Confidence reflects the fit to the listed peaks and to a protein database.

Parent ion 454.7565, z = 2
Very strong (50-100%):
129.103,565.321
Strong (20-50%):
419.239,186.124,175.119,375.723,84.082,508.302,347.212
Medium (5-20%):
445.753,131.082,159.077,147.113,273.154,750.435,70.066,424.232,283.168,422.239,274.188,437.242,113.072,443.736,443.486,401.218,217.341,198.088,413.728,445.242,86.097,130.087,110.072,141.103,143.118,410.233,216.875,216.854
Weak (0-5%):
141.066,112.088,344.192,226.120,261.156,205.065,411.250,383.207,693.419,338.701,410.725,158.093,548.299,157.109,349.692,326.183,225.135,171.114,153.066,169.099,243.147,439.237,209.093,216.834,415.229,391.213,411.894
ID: ASGKGPHVR
Probability: 0.99
Next best: none
PTMs: none | Elemental formula: C38H65N15O11 | Explained intensity: 65% | Backbone bonds with an ion: 8 of 8 | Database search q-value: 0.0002 | Precursor neutral mass: 907.498 Da | Order not shown by the fragments: none
Peak labels: 70.066 = imm P; 84.082 = imm K-NH3; 110.072 = imm H; 112.088 = imm R-NH3; 131.082 = a2; 141.066 = b2-H2O; 157.109 = y1-H2O; 158.093 = y1-NH3; 159.077 = b2; 175.119 = y1; 186.124 = int(GK); 198.088 = b3-H2O; 243.147 = int(GKG); 273.154 = int(SGK); 274.188 = y2; 283.168 = y5++; 326.183 = b4-H2O; 338.701 = y6-NH3++; 344.192 = b4; 347.212 = y6++; 375.723 = y7++; 383.207 = b5-H2O; 391.213 = int(GPHV); 401.218 = b5; 410.233 = y8-H2O++; 410.725 = y8-NH3++; 411.250 = y3; 419.239 = y8++; 445.753 = p-H2O++; 508.302 = y4; 548.299 = y5-NH3; 565.321 = y5; 693.419 = y6; 750.435 = y7

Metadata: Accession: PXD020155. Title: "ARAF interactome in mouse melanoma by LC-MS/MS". The sample was obtained from Mus musculus. Conditions of this sample: strain: NRAS-mutated mouse melanoma cells; material: cultured melanoma cells; medium: HAM F-12 with 10% fetal bovine serum; extract: anti-ARAF immunoprecipitation, on-bead tryptic digest. The proteins had been digested by trypsin. These are HCD spectra acquired on Q Exactive HF-X.